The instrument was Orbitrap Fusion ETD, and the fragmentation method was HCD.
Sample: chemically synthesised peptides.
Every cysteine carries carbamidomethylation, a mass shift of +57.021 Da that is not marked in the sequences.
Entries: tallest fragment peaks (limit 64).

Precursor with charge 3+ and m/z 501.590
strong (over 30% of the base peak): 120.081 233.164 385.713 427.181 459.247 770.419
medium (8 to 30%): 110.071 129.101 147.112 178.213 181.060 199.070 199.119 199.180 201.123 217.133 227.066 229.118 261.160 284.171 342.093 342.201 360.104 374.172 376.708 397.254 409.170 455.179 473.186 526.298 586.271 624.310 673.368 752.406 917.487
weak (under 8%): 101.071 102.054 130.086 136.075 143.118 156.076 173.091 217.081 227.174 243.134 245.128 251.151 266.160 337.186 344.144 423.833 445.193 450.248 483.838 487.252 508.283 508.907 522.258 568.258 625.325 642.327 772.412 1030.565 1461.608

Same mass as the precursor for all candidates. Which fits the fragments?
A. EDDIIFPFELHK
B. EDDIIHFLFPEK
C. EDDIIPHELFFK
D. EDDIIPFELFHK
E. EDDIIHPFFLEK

Choice A (EDDIIFPFELHK). The b and y ion matches total 14 for A, 7 for B, 8 for C, 10 for D and 8 for E.

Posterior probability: 99%
Identified fragments: a1 at 102.05; H immonium at 110.07; F immonium at 120.08; y1-H2O at 129.10; y1-NH3 at 130.09; y1 at 147.11; internal-II-CO at 199.18; internal-DI-CO at 201.12; a2 at 217.08; internal-FP-CO at 217.13; b2-H2O at 227.07; internal-II at 227.17; internal-DI at 229.12; internal-IF-CO at 233.16; internal-EL at 243.13; internal-FP at 245.13; internal-LH at 251.15; internal-IF at 261.16; y2-H2O at 266.16; y2 at 284.17; y5++ at 337.19; b3-H2O at 342.09; internal-DII at 342.20; internal-DDI at 344.14; b3 at 360.10; internal-PFE at 374.17; y6-H2O++ at 376.71; y6++ at 385.71; y3 at 397.25; a4 at 445.19; b4-H2O at 455.18; y7++ at 459.25; b4 at 473.19; internal-PFEL at 487.25; y4-H2O at 508.28; y4 at 526.30; b5-H2O at 568.26; b5 at 586.27; internal-PFELH at 624.31; y5 at 673.37; y6-H2O at 752.41; y6 at 770.42; y7 at 917.49; y8 at 1030.57